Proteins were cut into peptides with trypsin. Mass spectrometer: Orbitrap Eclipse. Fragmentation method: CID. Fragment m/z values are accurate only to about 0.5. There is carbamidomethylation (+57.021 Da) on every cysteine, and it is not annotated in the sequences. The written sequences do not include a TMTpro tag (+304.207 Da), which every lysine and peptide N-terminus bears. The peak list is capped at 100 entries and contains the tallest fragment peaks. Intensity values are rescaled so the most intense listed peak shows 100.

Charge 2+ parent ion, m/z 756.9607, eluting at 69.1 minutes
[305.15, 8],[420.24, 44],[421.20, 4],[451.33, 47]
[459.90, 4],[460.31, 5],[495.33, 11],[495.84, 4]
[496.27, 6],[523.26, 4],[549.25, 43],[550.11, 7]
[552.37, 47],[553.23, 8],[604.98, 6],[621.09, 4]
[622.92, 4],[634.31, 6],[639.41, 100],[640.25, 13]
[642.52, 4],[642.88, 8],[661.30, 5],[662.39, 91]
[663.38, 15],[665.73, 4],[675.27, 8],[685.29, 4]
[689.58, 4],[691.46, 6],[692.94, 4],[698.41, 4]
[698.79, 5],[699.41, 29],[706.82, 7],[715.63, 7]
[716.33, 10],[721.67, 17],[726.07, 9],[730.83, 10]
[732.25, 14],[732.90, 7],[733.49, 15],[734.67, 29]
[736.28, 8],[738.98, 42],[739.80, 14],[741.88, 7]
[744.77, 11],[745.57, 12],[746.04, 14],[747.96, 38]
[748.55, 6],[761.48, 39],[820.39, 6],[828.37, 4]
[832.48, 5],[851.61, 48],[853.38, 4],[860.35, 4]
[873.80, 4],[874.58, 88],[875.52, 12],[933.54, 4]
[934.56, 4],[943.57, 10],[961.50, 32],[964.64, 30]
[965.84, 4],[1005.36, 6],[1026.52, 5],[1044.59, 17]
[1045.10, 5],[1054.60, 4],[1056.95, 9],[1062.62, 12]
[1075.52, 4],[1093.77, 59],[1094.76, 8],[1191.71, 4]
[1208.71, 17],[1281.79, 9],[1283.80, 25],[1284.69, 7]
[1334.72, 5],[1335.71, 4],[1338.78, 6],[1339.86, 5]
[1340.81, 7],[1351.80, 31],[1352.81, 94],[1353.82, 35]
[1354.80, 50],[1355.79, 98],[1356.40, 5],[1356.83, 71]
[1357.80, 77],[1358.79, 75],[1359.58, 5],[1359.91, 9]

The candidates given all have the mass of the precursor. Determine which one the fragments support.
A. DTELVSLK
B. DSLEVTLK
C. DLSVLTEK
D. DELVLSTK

Choice D (DELVLSTK). Matched b and y ions by option: 4 for A, 5 for B, 6 for C and 13 for D.

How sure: 0.99
Fragment ions:
- 451.33: y1
- 552.37: y2
- 639.41: y3
- 851.61: y5
- 964.64: y6
- 1093.77: y7
- 420.24: b1
- 549.25: b2
- 662.39: b3
- 761.48: b4
- 874.58: b5
- 961.50: b6
- 1062.62: b7
- 943.57: b6-H2O
- 1044.59: b7-H2O
- 634.31: a3
- 733.49: a4
- 933.54: a6
- 747.96: p-H2O++
- 421.20: b1 isotope
- 550.11: b2 isotope
- 553.23: y2 isotope
- 640.25: y3 isotope
- 663.38: b3 isotope
- 875.52: b5 isotope
- 965.84: y6 isotope
- 1094.76: y7 isotope